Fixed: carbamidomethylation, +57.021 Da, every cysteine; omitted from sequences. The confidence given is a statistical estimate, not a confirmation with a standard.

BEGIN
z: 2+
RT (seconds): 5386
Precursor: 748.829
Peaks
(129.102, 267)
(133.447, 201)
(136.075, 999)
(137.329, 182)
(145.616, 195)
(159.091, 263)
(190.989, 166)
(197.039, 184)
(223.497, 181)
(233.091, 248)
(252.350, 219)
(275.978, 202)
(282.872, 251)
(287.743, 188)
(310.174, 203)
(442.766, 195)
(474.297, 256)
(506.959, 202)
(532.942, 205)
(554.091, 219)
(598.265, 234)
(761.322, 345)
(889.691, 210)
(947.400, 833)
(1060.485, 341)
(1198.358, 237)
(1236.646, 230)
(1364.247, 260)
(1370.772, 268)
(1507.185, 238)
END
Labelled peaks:
129.10  y1-H2O
136.08  Imm-Y
159.09  Imm-W
310.17  y2
598.27  y4
761.32  y5
947.40  y6
1060.49  y7
Likeliest peptide: EGYSIWYCQYK [0.99]
Modified residues: only the fixed ones
Formula: C70H93N15O20S
Monoisotopic mass: 1495.6442 Da
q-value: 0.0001
Protein match: Eukaryotic translation elongation factor 1 gamma (EEF1G, A0A671VRW6)
Protein positions: 329-339
Species: Sparus aurata
Observed mass: 1495.643 Da
Stretches of unproven order: E1-S4, C8-Q9, Y10-K11

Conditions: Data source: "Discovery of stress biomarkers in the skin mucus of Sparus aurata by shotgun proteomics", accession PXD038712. Sample organism: Sparus aurata. Sample details: material: skin mucus; treatment: hypoxia. The protein sample was treated with trypsin for digestion. Instrument = Q Exactive.